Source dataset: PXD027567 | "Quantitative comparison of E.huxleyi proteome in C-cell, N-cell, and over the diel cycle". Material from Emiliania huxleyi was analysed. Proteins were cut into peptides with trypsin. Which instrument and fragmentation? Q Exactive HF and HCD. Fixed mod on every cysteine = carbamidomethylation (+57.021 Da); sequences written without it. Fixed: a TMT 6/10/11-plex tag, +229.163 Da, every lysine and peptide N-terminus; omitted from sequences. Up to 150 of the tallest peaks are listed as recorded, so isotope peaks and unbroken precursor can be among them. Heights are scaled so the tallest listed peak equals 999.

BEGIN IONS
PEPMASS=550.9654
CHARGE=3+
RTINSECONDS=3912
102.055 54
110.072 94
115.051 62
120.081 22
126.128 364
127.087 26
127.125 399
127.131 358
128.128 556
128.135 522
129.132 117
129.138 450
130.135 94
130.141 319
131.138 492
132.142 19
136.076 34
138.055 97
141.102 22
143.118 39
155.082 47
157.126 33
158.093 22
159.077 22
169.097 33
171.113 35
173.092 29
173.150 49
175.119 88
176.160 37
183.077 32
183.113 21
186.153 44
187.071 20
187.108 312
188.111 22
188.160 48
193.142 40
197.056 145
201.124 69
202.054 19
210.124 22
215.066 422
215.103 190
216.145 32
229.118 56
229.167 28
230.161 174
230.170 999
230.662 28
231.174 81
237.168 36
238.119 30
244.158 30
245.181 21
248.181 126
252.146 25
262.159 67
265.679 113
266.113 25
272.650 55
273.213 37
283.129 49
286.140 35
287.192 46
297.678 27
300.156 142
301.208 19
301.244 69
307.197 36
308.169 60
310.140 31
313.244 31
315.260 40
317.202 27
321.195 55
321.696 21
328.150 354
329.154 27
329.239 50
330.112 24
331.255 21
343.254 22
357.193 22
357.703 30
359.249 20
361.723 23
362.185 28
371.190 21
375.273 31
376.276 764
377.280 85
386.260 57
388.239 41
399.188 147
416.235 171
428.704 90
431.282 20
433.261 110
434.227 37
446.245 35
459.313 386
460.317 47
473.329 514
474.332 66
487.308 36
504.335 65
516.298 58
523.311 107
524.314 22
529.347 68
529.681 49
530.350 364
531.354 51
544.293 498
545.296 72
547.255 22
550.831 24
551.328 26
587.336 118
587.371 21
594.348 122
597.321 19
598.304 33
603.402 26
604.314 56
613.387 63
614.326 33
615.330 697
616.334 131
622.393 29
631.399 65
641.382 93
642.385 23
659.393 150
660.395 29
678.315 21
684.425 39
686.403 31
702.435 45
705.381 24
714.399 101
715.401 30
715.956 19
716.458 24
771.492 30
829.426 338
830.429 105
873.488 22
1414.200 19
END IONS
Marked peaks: y1 376.276, y2 523.311, y2^2 262.159, y3 594.348, y3^2 297.678, b1 287.192, b2 416.235, b3 544.293, b4 615.330, b5 714.399, b6 829.426, y1-NH3 359.249, y2-CH4SO 459.313, y2-CH4SO^2 230.161, y3-CH4SO 530.350, y3-CH4SO^2 265.679, y4-CH4SO 659.393, y4-H2O 705.381, y6-CH4SO 873.488, b4-H2O 597.321, b4-NH3 598.304, a2 388.239, a3 516.298, a4 587.336, a5 686.403, int AVD 286.140, int VEA 300.156, immonium E 102.055, whole tag 230.170, reporter ion 126.128, reporter ion 127.125, reporter ion 127.131, reporter ion 128.128, reporter ion 128.135, reporter ion 129.132, reporter ion 129.138, reporter ion 130.135, reporter ion 130.141, reporter ion 131.138, reporter ion isotope 132.142, y2-CH4SO^2 isotope 230.662, whole tag isotope 231.174, y1 isotope 377.280, y2-CH4SO isotope 460.317, y2 isotope 524.314, y3-CH4SO isotope 531.354, b3 isotope 545.296, b4 isotope 616.334, y4-CH4SO isotope 660.395, b5 isotope 715.401, b6 isotope 830.429
Interpretation: GEQAVDVEAM[Oxidation]K [confident, 99%]
Elemental formula: C64[13C]8H121N15[15N]2O24S; Mass error: +2.6 ppm; Share of listed intensity explained: 64%